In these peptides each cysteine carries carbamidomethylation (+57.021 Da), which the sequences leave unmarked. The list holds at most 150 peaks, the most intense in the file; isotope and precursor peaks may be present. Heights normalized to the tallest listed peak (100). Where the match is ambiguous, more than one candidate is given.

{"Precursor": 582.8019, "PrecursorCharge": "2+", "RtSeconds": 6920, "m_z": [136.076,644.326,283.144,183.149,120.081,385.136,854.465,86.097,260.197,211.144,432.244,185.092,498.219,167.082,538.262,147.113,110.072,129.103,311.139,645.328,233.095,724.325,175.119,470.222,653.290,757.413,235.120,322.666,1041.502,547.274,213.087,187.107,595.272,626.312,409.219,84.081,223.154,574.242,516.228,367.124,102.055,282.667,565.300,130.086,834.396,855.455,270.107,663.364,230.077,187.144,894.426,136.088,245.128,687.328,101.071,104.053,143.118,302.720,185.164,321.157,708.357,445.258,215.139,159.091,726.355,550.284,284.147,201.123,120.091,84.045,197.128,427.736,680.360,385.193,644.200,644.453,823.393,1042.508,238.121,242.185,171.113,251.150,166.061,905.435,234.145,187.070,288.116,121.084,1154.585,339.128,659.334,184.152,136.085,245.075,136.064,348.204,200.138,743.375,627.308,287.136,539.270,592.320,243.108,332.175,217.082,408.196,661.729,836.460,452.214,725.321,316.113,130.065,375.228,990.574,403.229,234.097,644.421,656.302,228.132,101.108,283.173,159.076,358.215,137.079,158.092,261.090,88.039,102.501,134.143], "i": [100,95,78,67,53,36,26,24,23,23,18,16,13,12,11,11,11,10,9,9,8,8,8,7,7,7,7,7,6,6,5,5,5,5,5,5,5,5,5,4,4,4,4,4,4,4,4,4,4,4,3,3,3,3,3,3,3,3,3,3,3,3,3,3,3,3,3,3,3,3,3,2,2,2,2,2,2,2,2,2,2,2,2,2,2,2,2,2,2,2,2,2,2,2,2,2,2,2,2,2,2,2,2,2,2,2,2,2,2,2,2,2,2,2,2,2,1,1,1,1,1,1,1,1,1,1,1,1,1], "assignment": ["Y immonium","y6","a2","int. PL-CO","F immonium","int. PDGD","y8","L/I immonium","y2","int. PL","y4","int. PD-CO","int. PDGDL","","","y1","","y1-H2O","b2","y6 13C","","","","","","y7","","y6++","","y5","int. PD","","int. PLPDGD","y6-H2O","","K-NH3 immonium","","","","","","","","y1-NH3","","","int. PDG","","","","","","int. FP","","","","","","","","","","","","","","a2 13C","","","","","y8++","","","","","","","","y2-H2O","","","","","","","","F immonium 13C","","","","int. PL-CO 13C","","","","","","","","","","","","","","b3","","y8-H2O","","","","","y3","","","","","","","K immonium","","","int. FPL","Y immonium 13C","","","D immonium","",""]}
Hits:
  YFPLPDGDLK	high, 99%
Calculated monoisotopic mass: 1163.5863 Da; Share of listed intensity explained: 70%; Bonds covered: 8 of 9; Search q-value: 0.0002; Protein's organism: Caenorhabditis elegans; Order not shown by the fragments: Y1-F2
Apparently also in the isolation window: EMPPHIFAVADEAYR (3+), giving 175.119 y1, 261.090 b2, 409.219 y3, 538.262 y4, 653.290 y5, 724.325 y6, 823.393 y7, 1041.502 y9, 1154.585 y10

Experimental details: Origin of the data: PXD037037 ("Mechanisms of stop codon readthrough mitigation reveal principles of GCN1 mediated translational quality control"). The study covers Caenorhabditis elegans and Homo sapiens. Peptides were generated by digestion with trypsin. Setup: Q Exactive HF, HCD.